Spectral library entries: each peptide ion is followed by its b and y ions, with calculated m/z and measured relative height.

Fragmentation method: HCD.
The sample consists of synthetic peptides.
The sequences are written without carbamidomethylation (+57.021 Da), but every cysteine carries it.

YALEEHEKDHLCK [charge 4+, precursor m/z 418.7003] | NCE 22
235.108 170 b2+
279.147 40 y4++
307.143 20 y2+
356.175 20 y8+++
399.189 50 y9+++
400.708 20 y6++
420.228 20 y3+
442.203 70 y10+++
465.229 20 y7++
479.898 999 y11+++
503.577 759 y12+++
533.759 30 y8++
598.280 60 y9++
662.801 160 y10++
719.343 20 y11++

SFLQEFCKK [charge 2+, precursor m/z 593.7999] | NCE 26
147.113 140 y1+
235.108 779 b2+
275.208 80 y2+
348.192 210 b3+
420.208 100 y6++
435.238 150 y3+
476.250 50 b4+
476.750 999 y7++
550.284 230 y8++
582.307 260 y4+
605.293 80 b5+
711.349 500 y5+
752.361 20 b6+
839.408 869 y6+
912.392 20 b7+
952.492 769 y7+
1040.487 20 b8+

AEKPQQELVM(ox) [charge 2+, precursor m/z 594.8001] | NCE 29
166.053 999 y1+
201.087 60 b2+
265.122 410 y2+
329.182 30 b3+
378.206 40 y3+
406.201 90 b7++
462.743 60 b8++
554.293 50 b5+
682.352 60 b6+
811.394 220 b7+
860.418 180 y7+
924.479 400 b8+
988.513 100 y8+
1023.547 450 b9+

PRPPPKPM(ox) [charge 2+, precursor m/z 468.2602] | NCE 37
166.053 270 y1+
224.637 50 b4++
254.161 719 b2+
263.106 999 y2+
273.163 20 b5++
337.211 30 b6++
341.683 20 y6++
351.214 90 b3+
385.737 90 b7++
488.254 20 y4+
585.307 90 y5+
673.414 919 b6+
682.359 180 y6+

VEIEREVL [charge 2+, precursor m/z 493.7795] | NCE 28
132.102 330 y1+
229.118 410 b2+
231.170 20 y2+
314.177 10 b5++
342.202 10 b3+
378.698 70 b6++
379.724 20 y6++
428.232 40 b7++
516.314 60 y4+
627.346 100 b5+
645.357 230 y5+
756.389 190 b6+
758.441 999 y6+
855.457 360 b7+
887.483 350 y7+

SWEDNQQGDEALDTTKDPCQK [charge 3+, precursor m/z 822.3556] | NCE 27
147.113 34 y1+
274.119 999 b2+
275.171 45 y2+
403.161 148 b3+
435.202 23 y3+
489.240 34 y8++
518.188 91 b4+
532.255 942 y4+
546.753 79 y9++
603.295 34 y10++
632.231 91 b5+
638.814 68 y11++
647.282 114 y5+
703.335 68 y12++
760.290 91 b6+
760.849 68 y13++
775.377 79 y6+
789.359 693 y14++
853.388 397 y15++
876.424 57 y7+
888.348 57 b7+
909.892 91 b16++
917.418 136 y16++
967.406 45 b17++
974.439 318 y17++
977.472 102 y8+
1031.953 670 y18++
1092.499 114 y9+
1096.474 931 y19++
1205.583 57 y10+
1276.620 34 y11+
1405.663 23 y12+
1577.711 45 y14+

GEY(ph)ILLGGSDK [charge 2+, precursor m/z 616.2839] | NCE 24
147.113 40 y1+
187.071 190 b2+
262.140 30 y2+
349.172 50 y3+
406.193 110 y4+
430.101 539 b3+
463.215 999 y5+
523.252 20 y9++
543.185 430 b4+
576.299 659 y6+
587.773 60 y10++
656.269 380 b5+
689.383 539 y7+
769.353 280 b6+
802.467 270 y8+
826.375 50 b7+
883.396 20 b8+
970.428 10 b9+
1045.497 380 y9+
1085.455 20 b10+

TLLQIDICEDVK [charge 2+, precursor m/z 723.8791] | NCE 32
147.113 230 y1+
215.139 999 b2+
246.181 200 y2+
328.223 180 b3+
361.208 110 y3+
456.282 130 b4+
490.251 90 y4+
616.813 40 y10++
650.281 370 y5+
684.393 30 b6+
763.365 270 y6+
797.477 20 b7+
878.392 609 y7+
991.477 849 y8+
1119.535 300 y9+
1232.619 290 y10+

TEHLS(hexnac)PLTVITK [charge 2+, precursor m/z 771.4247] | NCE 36
147.113 120 y1+
231.098 30 b2+
248.160 410 y2+
361.245 210 y3+
368.156 999 b3+
460.313 110 y4+
481.241 320 b4+
561.361 110 y5+
674.445 30 y6+
771.497 609 y7+

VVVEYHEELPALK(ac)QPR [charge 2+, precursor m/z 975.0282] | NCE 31
175.119 10 y1+
199.144 190 b2+
272.172 90 y2+
298.213 100 b3+
400.230 60 y3+
427.255 150 b4+
570.336 60 y4+
590.318 60 b5+
680.373 250 y11++
683.420 40 y5+
727.377 110 b6+
754.457 40 y6+
761.904 90 y12++
826.426 80 y13++
851.510 999 y7+
856.420 140 b7+
875.960 140 y14++
925.494 30 y15++
964.594 320 y8+
985.463 220 b8+
1093.636 390 y9+
1098.547 180 b9+
1222.679 539 y10+
1359.738 440 y11+
1522.801 130 y12+
1549.826 10 b13+
1651.844 60 y13+
1750.912 30 y14+

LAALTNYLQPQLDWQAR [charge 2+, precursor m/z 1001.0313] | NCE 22
175.119 30 y1+
246.156 40 y2+
256.166 60 b3+
369.250 30 b4+
374.215 50 y3+
470.297 40 b5+
560.294 60 y4+
584.340 30 b6+
675.321 70 y5+
747.404 120 b7+
788.405 30 y6+
816.910 20 y13++
860.488 110 b8+
873.452 20 y14++
908.971 30 y15++
916.464 10 y7+
988.546 340 b9+
1013.516 999 y8+
1141.575 250 y9+
1213.658 10 b11+
1254.659 160 y10+
1326.742 20 b12+
1417.722 60 y11+
1531.765 60 y12+
1632.813 50 y13+

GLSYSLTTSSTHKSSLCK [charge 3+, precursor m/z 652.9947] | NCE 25
147.113 20 y1+
171.113 180 b2+
258.145 130 b3+
307.143 30 y2+
507.260 20 y4+
508.240 20 b5+
524.266 20 y9++
567.782 30 y10++
594.292 30 y5+
618.306 130 y11++
621.324 10 b6+
668.830 360 y12++
722.387 20 y6+
725.372 290 y13++
725.862 180 b14++
768.888 889 y14++
769.378 609 b15++
850.420 380 y15++
859.445 10 y7+
893.936 999 y16++
1047.525 20 y9+
1134.557 10 y10+
1235.605 20 y11+